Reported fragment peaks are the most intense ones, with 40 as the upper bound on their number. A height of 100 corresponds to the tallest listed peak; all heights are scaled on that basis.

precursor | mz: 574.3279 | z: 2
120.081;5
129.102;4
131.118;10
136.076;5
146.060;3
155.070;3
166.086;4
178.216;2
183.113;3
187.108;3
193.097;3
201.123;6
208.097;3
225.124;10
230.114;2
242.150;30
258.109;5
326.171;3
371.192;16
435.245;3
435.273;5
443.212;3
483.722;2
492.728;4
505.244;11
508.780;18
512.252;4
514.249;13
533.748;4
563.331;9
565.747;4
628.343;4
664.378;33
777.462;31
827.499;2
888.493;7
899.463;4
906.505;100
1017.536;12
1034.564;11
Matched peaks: 166.086 [y1 +F], 435.273 [y3 +RL], 563.331 [y4 +Q], 664.378 [y5 +T], 777.462 [y6 +I], 906.505 [y7 +E], 1034.564 [y8 +Q], 242.150 [b2 +IQ], 371.192 [b3 +E], 435.245 [b7(2+)], 888.493 [y7-H2O], 1017.536 [y8-NH3], 508.780 [y8-H2O(2+)], 225.124 [b2-NH3], 230.114 [int(TQ)], 258.109 [int(QE)], 120.081 [F immonium]
Top candidate: IQEITQRLF (very strong)
Mods: none; Elemental formula: C52H86N14O15; Calculated monoisotopic mass: 1146.6397 Da; Precursor error: +1.3 ppm; Intensity explained: 75%; Bond coverage: 8 of 8; Protein's organism: Homo sapiens; Observed mass: 1146.641 Da; Order taken from the database: none

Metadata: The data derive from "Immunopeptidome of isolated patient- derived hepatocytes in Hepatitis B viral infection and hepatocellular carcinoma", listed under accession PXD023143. The sample was taken from Homo sapiens. Sample details: extract: HLA-I bound peptides (immunoprecipitation). Digestion: none; peptides measured without protease treatment. Acquisition details: instrument Orbitrap Fusion Lumos, fragmentation HCD.